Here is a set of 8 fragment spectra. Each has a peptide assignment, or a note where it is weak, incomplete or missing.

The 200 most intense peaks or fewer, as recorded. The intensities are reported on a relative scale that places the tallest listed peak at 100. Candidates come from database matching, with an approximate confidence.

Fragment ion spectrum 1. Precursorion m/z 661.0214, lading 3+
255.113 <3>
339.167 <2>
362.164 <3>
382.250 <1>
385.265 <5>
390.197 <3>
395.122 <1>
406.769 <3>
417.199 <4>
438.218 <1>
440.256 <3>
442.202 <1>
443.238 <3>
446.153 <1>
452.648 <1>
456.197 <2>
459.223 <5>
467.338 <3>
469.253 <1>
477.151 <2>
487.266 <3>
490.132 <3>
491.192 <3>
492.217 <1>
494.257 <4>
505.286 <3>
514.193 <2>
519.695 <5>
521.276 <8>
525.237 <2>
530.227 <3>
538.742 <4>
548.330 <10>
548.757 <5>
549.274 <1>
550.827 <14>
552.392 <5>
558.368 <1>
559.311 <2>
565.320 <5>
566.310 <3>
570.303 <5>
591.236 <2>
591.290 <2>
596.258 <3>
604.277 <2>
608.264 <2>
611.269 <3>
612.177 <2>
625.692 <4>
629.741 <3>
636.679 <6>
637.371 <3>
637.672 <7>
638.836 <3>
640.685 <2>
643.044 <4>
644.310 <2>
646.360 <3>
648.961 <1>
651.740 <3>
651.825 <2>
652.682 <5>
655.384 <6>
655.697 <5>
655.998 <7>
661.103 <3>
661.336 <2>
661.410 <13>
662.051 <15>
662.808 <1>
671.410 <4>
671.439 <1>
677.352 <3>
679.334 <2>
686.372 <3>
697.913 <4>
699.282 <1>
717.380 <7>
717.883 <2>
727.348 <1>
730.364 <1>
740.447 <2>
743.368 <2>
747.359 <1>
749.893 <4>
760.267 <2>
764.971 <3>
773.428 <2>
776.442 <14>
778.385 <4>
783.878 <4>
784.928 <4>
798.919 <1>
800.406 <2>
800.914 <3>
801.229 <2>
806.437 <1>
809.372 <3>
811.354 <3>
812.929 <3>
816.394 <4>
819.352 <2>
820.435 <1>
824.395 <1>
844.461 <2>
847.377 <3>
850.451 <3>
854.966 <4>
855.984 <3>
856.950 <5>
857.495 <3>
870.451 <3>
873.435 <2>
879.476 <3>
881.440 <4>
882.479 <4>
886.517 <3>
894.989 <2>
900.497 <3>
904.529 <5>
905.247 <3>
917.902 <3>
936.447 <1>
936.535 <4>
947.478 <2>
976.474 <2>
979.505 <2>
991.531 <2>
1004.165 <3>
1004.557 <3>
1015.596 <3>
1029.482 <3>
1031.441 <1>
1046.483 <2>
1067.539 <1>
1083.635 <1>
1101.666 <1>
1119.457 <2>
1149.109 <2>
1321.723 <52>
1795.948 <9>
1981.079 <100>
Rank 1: K[Carbamidomethyl]SFEQFGPVKDIYLPR [doubtful, 30%]; else [Carbamidomethyl]-KSFEQFGPVKDIYLPR [doubtful, 5%]
Same sequence; the site is what is uncertain.
Peak annotations (first sequence):
- b5(2+), 339.167
- y3, 385.265
- a4, 521.276
- y4, 548.330
- b4, 549.274
- y9(2+), 550.827
- b11-H2O(2+), 651.825
- b12(2+), 717.380
- b12(2+) 13C, 717.883
- y6, 776.442
- b13(2+), 798.919
- b6, 824.395
- y14(2+), 854.966
- y7-H2O, 886.517
- b15-H2O(2+), 894.989
- y7, 904.529
- y9-NH3, 1083.635
- y15, 1795.948
- prec, 1981.079

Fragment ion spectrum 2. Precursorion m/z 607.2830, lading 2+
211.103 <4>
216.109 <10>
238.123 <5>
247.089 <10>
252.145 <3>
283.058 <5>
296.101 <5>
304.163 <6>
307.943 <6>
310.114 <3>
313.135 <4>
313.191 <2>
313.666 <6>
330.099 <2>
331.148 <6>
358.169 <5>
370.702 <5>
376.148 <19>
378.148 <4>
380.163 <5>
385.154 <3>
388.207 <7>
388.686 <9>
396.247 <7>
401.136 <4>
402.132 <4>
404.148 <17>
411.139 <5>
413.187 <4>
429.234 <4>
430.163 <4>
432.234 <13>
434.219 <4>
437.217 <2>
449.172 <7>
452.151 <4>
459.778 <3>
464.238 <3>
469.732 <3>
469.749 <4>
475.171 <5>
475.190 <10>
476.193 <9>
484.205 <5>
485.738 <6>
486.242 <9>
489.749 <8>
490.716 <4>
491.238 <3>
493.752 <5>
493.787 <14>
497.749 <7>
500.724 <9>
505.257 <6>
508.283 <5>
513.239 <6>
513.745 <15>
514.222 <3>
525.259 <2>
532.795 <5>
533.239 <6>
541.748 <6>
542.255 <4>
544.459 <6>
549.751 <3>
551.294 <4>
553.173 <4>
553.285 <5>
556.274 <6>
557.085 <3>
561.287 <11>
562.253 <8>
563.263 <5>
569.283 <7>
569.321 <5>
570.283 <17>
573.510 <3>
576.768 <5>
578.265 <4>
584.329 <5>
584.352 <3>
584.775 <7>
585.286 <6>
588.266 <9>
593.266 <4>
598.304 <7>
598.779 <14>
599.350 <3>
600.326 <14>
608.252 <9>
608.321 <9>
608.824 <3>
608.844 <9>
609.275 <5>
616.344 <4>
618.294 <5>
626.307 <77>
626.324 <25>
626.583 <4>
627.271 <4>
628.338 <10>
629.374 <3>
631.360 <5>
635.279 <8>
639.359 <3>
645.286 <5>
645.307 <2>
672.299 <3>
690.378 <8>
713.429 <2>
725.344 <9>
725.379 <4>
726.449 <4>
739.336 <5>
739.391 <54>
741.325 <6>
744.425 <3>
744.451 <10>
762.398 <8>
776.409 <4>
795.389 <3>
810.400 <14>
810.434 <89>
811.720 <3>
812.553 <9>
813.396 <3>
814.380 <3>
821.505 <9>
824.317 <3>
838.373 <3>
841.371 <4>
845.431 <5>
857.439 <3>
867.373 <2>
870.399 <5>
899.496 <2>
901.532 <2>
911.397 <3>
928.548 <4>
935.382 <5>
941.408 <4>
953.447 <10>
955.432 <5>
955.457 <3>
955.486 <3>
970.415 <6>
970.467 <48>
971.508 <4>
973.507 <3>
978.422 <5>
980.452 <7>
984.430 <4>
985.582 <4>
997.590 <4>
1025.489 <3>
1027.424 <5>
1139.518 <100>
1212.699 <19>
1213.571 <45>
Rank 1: [Carbamidomethyl]-WC[Carbamidomethyl]AIGHQER [fairly confident, 90%]
Peak annotations:
- a1, 216.109
- y2, 304.163
- a2, 376.148
- b2, 404.148
- b3, 475.171
- y8(2+), 485.738
- y4, 569.283
- b4, 588.266
- prec-NH3(2+), 598.779
- y5-NH3, 609.275
- y5, 626.307
- b5-H2O, 627.271
- b5, 645.286
- y6, 739.391
- y7, 810.434
- y8-NH3, 953.447
- y8, 970.467
- prec, 1213.571

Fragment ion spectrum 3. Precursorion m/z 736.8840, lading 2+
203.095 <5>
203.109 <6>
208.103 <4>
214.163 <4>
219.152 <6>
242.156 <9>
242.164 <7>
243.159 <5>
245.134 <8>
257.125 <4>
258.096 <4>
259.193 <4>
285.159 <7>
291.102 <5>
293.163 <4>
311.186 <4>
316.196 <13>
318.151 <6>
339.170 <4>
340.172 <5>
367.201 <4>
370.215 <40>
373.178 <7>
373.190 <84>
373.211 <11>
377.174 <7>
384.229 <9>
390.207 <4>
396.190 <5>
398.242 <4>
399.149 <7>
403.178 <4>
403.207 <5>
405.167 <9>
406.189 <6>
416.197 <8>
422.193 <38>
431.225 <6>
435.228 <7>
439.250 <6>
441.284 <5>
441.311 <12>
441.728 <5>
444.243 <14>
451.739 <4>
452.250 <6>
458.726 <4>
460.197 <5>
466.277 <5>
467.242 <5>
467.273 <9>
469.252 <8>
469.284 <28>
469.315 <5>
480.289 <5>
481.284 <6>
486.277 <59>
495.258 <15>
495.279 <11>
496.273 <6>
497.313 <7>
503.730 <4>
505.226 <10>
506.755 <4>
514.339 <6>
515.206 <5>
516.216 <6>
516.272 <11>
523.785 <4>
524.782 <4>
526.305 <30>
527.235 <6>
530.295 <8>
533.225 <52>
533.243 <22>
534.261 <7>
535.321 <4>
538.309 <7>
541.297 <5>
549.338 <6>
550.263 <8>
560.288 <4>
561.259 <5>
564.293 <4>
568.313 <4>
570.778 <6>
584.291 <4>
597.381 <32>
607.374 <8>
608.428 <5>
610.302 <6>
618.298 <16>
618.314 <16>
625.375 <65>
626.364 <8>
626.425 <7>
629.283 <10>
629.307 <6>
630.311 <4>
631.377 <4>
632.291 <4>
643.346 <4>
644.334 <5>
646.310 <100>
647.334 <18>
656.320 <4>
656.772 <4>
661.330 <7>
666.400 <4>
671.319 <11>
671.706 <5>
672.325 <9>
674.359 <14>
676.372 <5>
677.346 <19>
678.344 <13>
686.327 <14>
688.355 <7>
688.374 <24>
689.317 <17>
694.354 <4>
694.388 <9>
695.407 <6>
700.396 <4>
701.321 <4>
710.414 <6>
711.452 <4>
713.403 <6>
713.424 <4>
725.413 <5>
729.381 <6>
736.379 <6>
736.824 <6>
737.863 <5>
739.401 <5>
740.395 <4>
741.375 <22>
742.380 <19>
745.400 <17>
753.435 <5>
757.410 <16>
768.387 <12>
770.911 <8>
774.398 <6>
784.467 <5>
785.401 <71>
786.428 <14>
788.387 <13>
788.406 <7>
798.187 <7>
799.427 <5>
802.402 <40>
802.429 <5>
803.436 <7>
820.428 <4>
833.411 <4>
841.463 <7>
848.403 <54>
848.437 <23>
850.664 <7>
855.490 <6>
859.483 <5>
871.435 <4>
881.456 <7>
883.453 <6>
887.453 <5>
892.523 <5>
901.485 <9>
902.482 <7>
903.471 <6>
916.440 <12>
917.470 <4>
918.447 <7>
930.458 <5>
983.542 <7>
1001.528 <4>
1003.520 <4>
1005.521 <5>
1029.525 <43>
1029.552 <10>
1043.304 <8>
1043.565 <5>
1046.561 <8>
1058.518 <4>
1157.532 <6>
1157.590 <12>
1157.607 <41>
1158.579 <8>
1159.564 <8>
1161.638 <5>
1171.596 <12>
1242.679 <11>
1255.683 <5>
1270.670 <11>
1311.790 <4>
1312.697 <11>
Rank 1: IQQVGVC[Carbamidomethyl]PFQIPS [confident, 99%]
Peak annotations:
- y2, 203.109
- b2, 242.156
- int. QVG, 285.159
- y3, 316.196
- b3, 370.215
- int. PFQ, 373.190
- int. QVGV, 384.229
- int. C[Carbamidomethyl]PF, 405.167
- a4, 441.284
- y4, 444.243
- b4-NH3, 452.250
- b4, 469.284
- int. PFQI, 486.277
- b5, 526.305
- int. C[Carbamidomethyl]PFQ, 533.225
- a6, 597.381
- b6-H2O, 607.374
- b6, 625.375
- y6, 688.374
- a7, 757.410
- b7-NH3, 768.387
- b7, 785.401
- y7, 848.403
- y8-NH3, 930.458
- b9, 1029.525
- b10, 1157.590
- a11, 1242.679
- b11, 1270.670

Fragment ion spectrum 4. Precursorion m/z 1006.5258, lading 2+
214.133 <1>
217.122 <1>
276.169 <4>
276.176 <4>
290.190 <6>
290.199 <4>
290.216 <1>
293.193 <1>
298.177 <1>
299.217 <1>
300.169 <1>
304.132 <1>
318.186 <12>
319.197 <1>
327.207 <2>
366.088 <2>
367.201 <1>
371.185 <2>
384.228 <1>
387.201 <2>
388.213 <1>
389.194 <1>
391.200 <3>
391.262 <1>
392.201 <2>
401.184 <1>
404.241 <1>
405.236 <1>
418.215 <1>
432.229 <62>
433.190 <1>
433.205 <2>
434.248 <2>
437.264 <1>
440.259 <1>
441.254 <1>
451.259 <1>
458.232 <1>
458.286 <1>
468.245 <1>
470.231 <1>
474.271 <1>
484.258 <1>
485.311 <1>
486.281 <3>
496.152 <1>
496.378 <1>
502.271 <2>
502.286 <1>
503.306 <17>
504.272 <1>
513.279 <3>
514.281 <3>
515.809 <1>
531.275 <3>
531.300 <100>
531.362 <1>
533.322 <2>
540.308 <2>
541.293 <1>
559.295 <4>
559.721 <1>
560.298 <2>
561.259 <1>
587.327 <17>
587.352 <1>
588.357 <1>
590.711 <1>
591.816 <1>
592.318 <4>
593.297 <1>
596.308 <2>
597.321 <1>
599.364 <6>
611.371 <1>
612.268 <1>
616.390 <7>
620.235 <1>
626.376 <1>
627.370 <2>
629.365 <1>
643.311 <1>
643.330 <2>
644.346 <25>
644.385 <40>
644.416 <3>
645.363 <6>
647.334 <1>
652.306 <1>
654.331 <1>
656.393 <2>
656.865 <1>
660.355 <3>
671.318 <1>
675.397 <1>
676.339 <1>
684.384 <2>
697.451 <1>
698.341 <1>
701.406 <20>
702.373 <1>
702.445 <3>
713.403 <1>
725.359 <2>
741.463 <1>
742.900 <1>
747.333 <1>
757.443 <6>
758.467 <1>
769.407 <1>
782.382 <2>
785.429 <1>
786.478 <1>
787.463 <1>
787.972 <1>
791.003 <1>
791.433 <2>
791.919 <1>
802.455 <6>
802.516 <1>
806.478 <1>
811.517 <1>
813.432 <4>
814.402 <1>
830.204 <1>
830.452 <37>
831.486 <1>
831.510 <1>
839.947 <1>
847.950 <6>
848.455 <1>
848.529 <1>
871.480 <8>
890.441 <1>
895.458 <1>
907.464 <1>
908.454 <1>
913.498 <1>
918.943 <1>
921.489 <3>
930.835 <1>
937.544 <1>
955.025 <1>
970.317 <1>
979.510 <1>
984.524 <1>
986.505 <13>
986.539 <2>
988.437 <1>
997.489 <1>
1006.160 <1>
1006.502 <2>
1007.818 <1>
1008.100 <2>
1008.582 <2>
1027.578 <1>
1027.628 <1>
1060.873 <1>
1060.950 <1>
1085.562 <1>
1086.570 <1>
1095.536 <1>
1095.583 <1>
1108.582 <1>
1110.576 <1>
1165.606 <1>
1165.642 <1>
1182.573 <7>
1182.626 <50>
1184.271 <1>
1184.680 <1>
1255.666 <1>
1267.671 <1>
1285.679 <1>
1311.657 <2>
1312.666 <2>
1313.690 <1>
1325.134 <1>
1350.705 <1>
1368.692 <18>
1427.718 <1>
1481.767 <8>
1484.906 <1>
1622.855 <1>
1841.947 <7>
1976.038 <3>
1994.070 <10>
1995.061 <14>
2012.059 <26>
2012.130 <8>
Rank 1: [Carbamidomethyl]-IFNVLGEPVDNLGPVDTR [fairly confident, 90%]
Peak annotations:
- y2, 276.169
- a2, 290.190
- b2-H2O, 300.169
- b2, 318.186
- int. NVL, 327.207
- int. NVLG, 384.228
- y3, 391.200
- a3, 404.241
- b3, 432.229
- a4, 503.306
- b4, 531.300
- y5, 587.327
- y11(2+), 591.816
- int. PVDNLG, 596.308
- a5, 616.390
- b5-H2O, 626.376
- y6, 644.346
- b5, 644.385
- y12-H2O(2+), 647.334
- y13-NH3(2+), 676.339
- b6-NH3, 684.384
- b6, 701.406
- y7, 757.443
- a7, 802.455
- b7-NH3, 813.432
- b7, 830.452
- y16(2+), 847.950
- y16(2+) 13C, 848.455
- y8, 871.480
- y17(2+), 921.489
- y9, 986.505
- y10, 1085.562
- y11-NH3, 1165.606
- y11, 1182.626
- b11, 1255.666
- y12, 1311.657
- y12 13C, 1312.666
- b12-H2O, 1350.705
- y13, 1368.692
- y14, 1481.767
- y17, 1841.947
- prec, 2012.059

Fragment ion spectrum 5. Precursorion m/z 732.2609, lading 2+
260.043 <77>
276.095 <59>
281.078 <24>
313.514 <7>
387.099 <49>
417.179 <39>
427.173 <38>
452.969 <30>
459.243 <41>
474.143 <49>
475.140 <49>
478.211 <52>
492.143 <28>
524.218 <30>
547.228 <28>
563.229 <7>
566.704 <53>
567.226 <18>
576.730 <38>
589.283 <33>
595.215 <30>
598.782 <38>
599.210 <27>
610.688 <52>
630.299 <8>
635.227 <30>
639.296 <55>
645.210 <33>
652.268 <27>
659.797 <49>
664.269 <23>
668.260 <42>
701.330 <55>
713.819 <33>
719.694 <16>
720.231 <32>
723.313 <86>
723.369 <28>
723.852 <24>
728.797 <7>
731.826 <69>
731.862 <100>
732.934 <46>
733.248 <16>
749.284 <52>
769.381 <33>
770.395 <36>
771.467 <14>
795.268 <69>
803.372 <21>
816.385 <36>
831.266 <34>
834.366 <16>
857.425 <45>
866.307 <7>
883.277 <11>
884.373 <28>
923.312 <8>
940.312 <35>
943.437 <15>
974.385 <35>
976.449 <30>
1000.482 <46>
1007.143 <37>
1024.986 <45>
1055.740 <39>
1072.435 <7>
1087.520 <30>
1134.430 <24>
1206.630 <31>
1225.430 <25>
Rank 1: DC[Carbamidomethyl]SEGGGGYGGGGGGYG [leaning, 80%]
Peak annotations:
- b4, 492.143
- y7, 524.218
- b7-H2O, 645.210
- b8, 720.231
- b9, 883.277
- b10, 940.312
- b15, 1225.430

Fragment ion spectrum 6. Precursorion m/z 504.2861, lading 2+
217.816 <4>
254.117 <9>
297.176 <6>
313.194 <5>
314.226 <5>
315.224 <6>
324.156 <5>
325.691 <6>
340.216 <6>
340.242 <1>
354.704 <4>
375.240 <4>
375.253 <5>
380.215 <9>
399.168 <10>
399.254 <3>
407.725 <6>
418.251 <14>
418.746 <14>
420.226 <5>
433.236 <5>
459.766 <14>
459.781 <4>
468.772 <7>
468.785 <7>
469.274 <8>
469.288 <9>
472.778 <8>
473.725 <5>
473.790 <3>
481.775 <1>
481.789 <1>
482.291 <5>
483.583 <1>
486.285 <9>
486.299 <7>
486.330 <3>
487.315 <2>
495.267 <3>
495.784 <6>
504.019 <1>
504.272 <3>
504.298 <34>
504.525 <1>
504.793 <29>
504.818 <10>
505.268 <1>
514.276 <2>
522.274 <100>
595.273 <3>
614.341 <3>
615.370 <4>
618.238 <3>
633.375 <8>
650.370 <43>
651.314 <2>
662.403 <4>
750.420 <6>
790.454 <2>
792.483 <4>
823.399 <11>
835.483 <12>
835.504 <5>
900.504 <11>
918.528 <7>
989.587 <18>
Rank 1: ATK[Carbamidomethyl]KPYSR [leaning, 75%]
Peak annotations:
- y5(2+), 325.691
- y6(2+), 418.251
- y7-H2O(2+), 459.766
- y7(2+), 468.772
- b4-NH3, 469.274
- b4, 486.299
- prec-NH3(2+), 495.784
- y4, 522.274
- y5, 650.370
- y6, 835.483
- y7-H2O, 918.528

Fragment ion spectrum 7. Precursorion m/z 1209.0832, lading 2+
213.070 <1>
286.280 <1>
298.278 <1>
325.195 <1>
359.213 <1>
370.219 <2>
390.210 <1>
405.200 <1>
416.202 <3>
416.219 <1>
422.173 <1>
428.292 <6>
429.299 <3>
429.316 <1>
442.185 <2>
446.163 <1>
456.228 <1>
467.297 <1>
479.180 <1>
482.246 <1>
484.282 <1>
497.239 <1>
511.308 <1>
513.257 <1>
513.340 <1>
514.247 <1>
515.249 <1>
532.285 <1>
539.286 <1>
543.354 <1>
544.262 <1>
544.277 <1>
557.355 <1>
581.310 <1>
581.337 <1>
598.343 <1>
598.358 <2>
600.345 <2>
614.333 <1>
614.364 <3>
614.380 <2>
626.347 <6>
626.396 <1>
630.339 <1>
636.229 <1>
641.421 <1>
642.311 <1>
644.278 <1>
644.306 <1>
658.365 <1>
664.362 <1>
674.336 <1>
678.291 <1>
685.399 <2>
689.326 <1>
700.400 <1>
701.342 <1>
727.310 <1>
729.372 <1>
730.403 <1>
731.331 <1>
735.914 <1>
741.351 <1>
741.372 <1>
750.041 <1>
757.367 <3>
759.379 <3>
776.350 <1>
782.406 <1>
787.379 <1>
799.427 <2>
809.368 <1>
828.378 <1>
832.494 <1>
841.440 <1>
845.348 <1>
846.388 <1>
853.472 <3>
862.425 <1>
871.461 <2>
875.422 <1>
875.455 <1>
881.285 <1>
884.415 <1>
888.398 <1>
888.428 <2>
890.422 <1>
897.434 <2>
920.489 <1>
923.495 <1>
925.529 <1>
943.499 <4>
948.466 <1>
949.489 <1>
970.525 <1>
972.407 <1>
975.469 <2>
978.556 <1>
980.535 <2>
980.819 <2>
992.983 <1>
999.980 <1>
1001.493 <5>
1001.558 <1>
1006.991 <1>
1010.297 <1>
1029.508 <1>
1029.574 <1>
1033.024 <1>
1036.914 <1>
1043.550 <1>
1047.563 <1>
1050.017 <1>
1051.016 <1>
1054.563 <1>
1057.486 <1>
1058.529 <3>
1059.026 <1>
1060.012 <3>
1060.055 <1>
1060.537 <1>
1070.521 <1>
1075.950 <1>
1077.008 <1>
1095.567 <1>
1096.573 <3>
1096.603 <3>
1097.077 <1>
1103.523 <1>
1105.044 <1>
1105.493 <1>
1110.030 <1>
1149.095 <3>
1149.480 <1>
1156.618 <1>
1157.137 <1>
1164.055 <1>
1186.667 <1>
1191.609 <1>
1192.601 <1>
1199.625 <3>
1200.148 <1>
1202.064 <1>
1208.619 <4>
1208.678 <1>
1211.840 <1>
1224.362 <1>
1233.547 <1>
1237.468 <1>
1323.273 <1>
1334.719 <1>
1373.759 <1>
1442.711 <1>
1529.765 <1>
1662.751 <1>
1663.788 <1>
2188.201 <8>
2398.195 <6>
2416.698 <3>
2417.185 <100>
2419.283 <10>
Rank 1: MGINPIMMSAGELESGNAGEPAKL [fairly confident, 90%]
Peak annotations:
- b4, 416.202
- y4, 428.292
- y4 13C, 429.299
- b5, 513.257
- a6, 598.343
- y6, 614.364
- b6, 626.347
- y7, 685.399
- b8, 888.428
- y10, 943.499
- b9, 975.469
- y20-NH3(2+), 992.983
- y20(2+), 1001.493
- y21-NH3(2+), 1050.017
- y21(2+), 1058.529
- y21(2+) 13C, 1059.026
- b11, 1103.523
- y16, 1529.765
- prec, 2417.185

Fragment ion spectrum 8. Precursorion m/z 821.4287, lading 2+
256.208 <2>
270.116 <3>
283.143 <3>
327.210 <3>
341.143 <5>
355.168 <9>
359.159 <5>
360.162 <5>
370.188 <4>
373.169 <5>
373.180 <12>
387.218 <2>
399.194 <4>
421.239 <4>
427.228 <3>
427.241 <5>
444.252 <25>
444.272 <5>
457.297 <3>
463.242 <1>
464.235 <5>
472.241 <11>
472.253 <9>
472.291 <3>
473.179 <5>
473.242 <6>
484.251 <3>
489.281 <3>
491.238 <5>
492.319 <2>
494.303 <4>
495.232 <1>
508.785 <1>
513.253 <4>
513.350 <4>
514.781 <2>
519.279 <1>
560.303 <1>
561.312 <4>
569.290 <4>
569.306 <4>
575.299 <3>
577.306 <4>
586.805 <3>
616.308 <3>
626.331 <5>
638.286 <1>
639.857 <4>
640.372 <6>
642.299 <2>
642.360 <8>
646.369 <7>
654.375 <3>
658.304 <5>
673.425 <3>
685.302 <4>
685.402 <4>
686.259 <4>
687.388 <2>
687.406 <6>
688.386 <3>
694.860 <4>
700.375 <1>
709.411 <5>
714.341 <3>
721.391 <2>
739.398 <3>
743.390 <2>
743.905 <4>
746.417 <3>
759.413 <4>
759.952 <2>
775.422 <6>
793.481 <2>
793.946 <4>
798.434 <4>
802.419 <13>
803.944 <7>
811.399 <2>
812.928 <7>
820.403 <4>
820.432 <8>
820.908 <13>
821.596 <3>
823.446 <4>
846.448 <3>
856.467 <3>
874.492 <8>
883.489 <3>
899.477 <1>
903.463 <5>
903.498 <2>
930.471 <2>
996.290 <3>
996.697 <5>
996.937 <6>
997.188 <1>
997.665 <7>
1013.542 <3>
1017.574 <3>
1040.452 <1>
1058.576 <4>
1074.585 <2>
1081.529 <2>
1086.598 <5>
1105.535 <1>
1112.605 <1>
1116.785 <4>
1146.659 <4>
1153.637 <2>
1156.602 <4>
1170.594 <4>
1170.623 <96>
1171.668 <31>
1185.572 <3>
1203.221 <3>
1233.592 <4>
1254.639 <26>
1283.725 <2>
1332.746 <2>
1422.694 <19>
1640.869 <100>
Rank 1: GVSDLPGLTDTEK[Carbamidomethyl]PR [leaning, 70%]
Peak annotations:
- b4-H2O, 341.143
- b4, 359.159
- a5, 444.252
- y3, 457.297
- b5, 472.241
- y8(2+), 508.785
- b6, 569.290
- y4-NH3, 569.306
- y10-NH3(2+), 577.306
- b7, 626.331
- y11(2+), 642.360
- y5, 687.388
- b8-H2O, 721.391
- b8, 739.398
- y13(2+), 743.390
- y6, 802.419
- prec-NH3(2+), 812.928
- y7, 903.463
- y10, 1170.623
- b12, 1185.572
- y11, 1283.725

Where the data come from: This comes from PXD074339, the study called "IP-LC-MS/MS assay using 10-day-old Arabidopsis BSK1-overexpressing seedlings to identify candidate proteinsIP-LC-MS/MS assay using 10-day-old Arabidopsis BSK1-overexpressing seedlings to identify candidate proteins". The sample was obtained from Arabidopsis thaliana. Sample details: material: seedlings; time: 10 days; extract: anti-GFP immunoprecipitation. The proteins had been digested by trypsin. MS/MS on timsTOF Pro, fragmentation by CID.